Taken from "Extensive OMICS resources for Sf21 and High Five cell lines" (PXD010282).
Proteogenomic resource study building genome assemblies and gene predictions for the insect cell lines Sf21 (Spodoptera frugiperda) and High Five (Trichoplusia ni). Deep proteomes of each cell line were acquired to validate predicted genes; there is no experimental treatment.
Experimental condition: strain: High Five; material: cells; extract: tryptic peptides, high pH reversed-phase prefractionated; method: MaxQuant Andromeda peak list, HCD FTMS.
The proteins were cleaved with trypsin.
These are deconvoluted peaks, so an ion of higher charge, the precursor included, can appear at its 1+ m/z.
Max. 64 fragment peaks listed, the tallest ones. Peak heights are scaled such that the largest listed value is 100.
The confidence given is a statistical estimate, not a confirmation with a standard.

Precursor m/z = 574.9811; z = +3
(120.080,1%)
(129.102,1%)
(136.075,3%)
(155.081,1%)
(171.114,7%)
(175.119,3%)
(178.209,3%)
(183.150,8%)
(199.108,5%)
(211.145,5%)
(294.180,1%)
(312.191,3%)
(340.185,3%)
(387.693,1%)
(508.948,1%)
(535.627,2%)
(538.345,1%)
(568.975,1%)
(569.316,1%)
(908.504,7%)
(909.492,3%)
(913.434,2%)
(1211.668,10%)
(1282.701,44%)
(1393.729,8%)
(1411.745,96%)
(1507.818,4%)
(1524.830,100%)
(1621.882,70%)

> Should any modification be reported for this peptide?
No, there is none to report.

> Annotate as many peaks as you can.
175.119 = y1 +R, 538.345 = y4 +IHL, 908.504 = y8, 1211.668 = y10 +FR, 1282.701 = y11 +A, 1411.745 = y12 +E, 1524.830 = y13 +L, 508.948 = y13(3+), 1621.882 = y14 +P, 199.108 = b2 +TP, 312.191 = b3 +L, 1393.729 = y12-H2O, 1507.818 = y13-NH3, 294.180 = b3-H2O, 171.114 = a2, 568.975 = precursor-H2O(3+), 183.150 = int. PL-CO, 211.145 = int. PL, 340.185 = int. PLE, 120.080 = F immonium

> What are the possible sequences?
1. TPLEAFRPSGEIHLR, probability 99%